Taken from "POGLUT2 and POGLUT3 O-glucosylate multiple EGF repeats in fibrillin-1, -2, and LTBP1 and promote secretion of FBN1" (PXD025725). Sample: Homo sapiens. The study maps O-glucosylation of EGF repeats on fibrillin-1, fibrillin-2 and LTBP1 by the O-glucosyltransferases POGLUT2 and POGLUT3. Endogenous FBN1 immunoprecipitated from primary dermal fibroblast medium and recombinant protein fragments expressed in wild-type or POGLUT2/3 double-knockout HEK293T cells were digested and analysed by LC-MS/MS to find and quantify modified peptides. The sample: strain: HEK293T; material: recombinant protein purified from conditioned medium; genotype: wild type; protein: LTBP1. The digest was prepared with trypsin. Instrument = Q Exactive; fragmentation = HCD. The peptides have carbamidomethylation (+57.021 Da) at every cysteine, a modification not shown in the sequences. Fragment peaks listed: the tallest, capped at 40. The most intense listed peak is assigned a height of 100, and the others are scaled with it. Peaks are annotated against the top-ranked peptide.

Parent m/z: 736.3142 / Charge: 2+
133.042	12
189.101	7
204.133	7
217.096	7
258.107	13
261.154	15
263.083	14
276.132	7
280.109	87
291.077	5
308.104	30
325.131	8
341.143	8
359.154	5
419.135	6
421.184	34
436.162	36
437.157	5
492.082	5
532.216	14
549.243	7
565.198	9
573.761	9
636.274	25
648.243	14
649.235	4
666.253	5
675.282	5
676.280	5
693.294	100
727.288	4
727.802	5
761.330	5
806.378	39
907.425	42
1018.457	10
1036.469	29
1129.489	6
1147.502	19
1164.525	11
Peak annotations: none
Best candidate: not identified
Precursor neutral mass: 1470.614 Da